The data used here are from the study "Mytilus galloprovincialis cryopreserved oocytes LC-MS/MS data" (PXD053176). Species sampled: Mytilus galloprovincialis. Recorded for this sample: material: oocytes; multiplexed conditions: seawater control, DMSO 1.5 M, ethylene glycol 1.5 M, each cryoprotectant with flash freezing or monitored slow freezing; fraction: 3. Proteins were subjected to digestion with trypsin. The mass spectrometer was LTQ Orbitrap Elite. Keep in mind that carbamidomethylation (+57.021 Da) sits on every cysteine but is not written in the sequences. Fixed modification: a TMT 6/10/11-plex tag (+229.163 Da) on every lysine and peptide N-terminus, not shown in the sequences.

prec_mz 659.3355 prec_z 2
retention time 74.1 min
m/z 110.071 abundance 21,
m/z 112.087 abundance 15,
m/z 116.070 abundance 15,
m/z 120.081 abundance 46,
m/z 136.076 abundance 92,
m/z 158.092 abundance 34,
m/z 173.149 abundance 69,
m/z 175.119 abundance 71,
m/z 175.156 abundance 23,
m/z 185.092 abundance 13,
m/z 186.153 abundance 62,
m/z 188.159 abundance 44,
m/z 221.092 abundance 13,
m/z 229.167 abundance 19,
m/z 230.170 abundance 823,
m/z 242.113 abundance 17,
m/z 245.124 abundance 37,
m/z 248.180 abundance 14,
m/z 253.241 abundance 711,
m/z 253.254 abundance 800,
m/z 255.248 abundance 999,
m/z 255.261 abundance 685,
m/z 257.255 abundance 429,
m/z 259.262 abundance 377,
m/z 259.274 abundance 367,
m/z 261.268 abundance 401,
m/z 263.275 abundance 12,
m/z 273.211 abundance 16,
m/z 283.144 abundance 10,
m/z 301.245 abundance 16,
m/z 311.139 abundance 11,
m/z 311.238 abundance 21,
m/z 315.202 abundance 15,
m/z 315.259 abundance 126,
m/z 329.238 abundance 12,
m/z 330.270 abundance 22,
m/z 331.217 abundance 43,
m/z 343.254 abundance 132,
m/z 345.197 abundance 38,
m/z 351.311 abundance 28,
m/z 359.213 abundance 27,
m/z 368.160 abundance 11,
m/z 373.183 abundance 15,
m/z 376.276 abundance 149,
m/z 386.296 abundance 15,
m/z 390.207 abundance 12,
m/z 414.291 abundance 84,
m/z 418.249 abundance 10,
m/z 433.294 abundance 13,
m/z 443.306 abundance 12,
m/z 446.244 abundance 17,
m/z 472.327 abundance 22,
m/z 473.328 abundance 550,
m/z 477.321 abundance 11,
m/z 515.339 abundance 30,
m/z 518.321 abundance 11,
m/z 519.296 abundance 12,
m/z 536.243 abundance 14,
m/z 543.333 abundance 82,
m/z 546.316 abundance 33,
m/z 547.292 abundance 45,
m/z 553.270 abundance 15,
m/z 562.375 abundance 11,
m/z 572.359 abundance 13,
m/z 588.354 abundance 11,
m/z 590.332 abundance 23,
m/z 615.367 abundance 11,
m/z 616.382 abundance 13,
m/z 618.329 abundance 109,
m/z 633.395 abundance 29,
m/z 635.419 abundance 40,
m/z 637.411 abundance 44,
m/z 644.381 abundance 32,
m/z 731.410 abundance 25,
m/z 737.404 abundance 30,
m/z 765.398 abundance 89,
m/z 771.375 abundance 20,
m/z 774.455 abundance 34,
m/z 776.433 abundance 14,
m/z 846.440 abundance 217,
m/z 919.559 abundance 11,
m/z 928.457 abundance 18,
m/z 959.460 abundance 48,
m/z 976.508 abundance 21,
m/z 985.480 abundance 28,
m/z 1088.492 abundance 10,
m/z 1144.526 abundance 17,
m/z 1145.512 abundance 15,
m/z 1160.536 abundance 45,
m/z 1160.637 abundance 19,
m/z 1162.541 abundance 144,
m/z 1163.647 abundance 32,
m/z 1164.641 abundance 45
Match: ESTAFYGASR - fairly high
Calculated monoisotopic mass: 1316.6564 Da
Precursor error: +0.1 ppm
Intensity explained: 19%
Bond coverage: 8 of 9
Protein match: methylcrotonoyl-CoA carboxylase (MGAL_10B022238, A0A8B6E8N3)
Residues: 522-531
Taxon: Mytilus galloprovincialis
Precursor neutral mass: 1316.656 Da
Matched peaks: {"immonium R-NH3": 112.087, "immonium F": 120.081, "immonium Y": 136.076, "y1-NH3": 158.092, "y1": 175.119, "cleaved tag": 230.170, "y2-NH3": 245.124, "a1": 331.217, "b1": 359.213, "y4-NH3": 373.183, "y4": 390.207, "a2": 418.249, "b2": 446.244, "a3": 519.296, "y5-NH3": 536.243, "b3": 547.292, "y5": 553.270, "a4": 590.332, "b4": 618.329, "a5": 737.404, "b5": 765.398, "y7": 771.375, "b6": 928.457, "y9": 959.460, "b7": 985.480}
Likely interfering peptide: LAETSDPK (2+, m/z 659.88): y1 376.276, b2 414.291, y2 473.328, b3 543.333, y3 588.354, b4 644.381, b5 731.410, y5 776.433, b6 846.440, y7 976.508